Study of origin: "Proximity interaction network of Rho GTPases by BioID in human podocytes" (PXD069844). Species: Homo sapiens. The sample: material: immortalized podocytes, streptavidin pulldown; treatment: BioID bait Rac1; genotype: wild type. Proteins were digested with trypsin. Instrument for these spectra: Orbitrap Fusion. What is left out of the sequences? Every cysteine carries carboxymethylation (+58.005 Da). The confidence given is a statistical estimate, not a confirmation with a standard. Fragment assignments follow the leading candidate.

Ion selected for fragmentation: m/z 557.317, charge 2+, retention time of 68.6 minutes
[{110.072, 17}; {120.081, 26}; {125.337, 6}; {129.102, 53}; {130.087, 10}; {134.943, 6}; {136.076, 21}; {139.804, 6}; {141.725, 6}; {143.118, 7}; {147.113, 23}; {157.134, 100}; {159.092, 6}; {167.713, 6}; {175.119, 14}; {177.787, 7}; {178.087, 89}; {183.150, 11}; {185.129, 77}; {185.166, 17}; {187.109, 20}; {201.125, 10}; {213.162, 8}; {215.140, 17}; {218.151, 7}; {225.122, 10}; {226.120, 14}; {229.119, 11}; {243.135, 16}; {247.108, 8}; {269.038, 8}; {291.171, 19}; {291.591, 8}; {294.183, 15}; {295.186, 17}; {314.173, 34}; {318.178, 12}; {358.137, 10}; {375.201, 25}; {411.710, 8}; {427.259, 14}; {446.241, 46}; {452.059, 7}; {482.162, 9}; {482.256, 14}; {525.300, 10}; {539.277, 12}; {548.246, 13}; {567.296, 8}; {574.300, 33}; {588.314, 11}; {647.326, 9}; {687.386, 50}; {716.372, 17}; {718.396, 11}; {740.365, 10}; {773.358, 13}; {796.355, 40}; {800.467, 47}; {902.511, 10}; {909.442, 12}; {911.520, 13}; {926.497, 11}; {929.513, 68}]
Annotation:
147.113  y1+ +K
318.178  y3+ +GN
375.201  y4+ +G
446.241  y5+ +A
574.300  y6+ +Q
687.386  y7+ +I
800.467  y8+ +L
929.513  y9+ +E
185.129  b2+ +AI
314.173  b3+ +E
427.259  b4+ +L
129.102  y1-H2O+
130.087  y1-NH3+
157.134  a2+
215.140  internal-IE-CO
243.135  internal-IE
Plausible peptides:
1. AIELIQAGGNK, very high, 99%
Modified residues: none
Molecular formula: C48H84N14O16
Calculated monoisotopic mass: 1112.6190 Da
Backbone bonds with an ion: 8 of 10
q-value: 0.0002
Source protein: Membrane-associated guanylate kinase, WW and PDZ domain-containing protein 3 (MAGI3, Q5TCQ9)
Protein positions: 1084-1094
Stretches of unproven order: A1-I2, G9-N10